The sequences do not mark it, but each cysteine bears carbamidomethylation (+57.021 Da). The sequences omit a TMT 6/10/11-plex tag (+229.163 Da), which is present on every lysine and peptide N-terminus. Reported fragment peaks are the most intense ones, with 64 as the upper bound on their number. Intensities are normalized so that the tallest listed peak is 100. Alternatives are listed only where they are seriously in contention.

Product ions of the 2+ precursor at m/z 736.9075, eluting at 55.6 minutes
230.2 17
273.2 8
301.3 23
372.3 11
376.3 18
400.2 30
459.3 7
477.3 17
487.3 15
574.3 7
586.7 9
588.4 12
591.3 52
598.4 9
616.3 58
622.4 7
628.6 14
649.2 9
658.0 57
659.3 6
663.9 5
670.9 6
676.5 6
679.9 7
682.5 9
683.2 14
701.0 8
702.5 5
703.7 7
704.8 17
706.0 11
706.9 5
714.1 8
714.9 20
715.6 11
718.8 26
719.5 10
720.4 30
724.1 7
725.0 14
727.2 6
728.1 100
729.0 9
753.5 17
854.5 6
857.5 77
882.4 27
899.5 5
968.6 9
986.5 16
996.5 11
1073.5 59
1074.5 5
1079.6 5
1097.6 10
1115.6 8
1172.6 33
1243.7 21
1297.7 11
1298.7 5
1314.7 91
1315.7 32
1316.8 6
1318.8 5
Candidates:
1) AVSEHENTK, very high
Theoretical neutral mass: 1471.8037 Da | Explained intensity: 57% | Backbone bonds with an ion: 8 of 8 | Precursor neutral mass: 1471.800 Da | Stretches of unproven order: none
Assignments: a1 = 273.2; b1 = 301.3; a2 = 372.3; y1 = 376.3; b2 = 400.2; y2 = 477.3; b3 = 487.3; y3-NH3 = 574.3; a4 = 588.4; y3 = 591.3; b4-H2O = 598.4; b4 = 616.3; y4-H2O = 702.5; y4 = 720.4; p-H2O++ = 728.1; b5 = 753.5; a6 = 854.5; y5 = 857.5; b6 = 882.4; y6-H2O or a7 = 968.6; y6 = 986.5; b7 = 996.5; y7 = 1073.5; y7 isotope = 1074.5; b8-H2O = 1079.6; b8 = 1097.6; y8 = 1172.6

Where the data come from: Species of origin: Rattus norvegicus. The sample: strain: Han Wistar (RjHan:WI); time: 12 weeks on diet; diet: CDAA and CSAA animals mixed in one TMT plex. Proteolysis: trypsin. Acquisition details: instrument Orbitrap Fusion Lumos, fragmentation CID. The fragment scans are low resolution (about ±0.5 m/z).